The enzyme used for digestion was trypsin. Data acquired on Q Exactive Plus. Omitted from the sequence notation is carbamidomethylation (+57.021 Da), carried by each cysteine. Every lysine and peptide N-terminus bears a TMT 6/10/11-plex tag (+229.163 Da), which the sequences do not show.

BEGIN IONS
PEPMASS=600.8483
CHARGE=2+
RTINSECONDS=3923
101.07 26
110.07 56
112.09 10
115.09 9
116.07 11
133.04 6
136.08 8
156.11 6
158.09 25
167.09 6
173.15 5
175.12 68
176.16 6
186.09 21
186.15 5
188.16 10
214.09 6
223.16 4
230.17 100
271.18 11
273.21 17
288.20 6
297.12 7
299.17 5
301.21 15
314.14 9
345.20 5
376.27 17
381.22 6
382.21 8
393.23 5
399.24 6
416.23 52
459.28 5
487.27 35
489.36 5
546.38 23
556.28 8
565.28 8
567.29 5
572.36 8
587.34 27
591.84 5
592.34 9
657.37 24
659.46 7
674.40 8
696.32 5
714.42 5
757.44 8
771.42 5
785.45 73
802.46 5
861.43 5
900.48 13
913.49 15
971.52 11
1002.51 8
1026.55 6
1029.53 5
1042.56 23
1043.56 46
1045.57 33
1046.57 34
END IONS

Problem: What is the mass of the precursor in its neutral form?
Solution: 1199.682 Da, the result of (m/z minus 1.00728) times 2.

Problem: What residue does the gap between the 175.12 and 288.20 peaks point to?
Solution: A residue mass of 113.08, that of leucine or isoleucine (L/I), matches the observed gap of 113.08.

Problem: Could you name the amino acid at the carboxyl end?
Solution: Arginine (R)

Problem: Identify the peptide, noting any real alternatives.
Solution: ADALGQQLR
Probability: 0.98
Lower-ranked matches: none in contention

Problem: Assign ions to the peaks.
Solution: 230.17 [whole tag], 785.45 [y7], 175.12 [y1], 416.23 [b2], 487.27 [b3], 101.07 [imm Q], 158.09 [y1-NH3], 657.37 [b5], 273.21 [a1], 301.21 [b1], 913.49 [b7], 900.48 [y8], 271.18 [y2-NH3], 112.09 [imm R-NH3], 592.34 [precursor-NH3^2], 314.14 [int GQQ], 399.24 [y3-NH3], 288.20 [y2], 714.42 [y6], 299.17 [int LGQ], 591.84 [precursor-H2O^2], 459.28 [a3]

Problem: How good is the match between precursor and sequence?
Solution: The theoretical value, m/z 600.8485, yields a relative error of -0.4 ppm.